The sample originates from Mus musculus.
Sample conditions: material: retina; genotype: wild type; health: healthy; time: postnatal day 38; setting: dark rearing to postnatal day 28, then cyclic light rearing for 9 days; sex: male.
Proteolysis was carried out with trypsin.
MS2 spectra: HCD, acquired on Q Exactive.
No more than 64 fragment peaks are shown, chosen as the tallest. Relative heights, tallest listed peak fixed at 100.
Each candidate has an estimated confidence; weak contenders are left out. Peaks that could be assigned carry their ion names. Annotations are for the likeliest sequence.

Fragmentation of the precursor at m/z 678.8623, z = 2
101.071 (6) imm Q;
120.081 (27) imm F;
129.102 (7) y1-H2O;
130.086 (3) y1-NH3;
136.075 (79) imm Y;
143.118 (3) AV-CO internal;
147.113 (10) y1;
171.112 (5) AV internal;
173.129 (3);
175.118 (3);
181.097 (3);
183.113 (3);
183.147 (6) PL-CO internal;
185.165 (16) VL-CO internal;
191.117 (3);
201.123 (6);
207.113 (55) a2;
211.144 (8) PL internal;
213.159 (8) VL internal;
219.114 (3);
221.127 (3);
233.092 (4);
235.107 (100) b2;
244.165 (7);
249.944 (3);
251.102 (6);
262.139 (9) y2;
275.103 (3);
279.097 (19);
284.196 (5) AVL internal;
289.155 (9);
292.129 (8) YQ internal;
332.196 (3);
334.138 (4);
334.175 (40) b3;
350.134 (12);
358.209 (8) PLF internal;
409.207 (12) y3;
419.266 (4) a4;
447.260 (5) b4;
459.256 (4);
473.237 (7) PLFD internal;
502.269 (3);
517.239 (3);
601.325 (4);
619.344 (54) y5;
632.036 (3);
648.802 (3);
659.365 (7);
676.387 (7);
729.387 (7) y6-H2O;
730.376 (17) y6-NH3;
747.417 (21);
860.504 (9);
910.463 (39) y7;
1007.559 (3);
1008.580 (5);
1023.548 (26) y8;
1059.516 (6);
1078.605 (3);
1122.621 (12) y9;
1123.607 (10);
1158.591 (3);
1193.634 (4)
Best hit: YAVLYQPLFDK [high]
Mods: none | Formula: C67H97N13O17 | Monoisotopic mass: 1355.7125 Da | Matched intensity: 75% | From protein: Nucleosome assembly protein 1-like 1 (Nap1l1, P28656) | Protein's organism: Mus musculus | Measured neutral mass: 1355.710 Da | Residues the ladder does not order: Y1-A2, Y5-Q6, P7-L8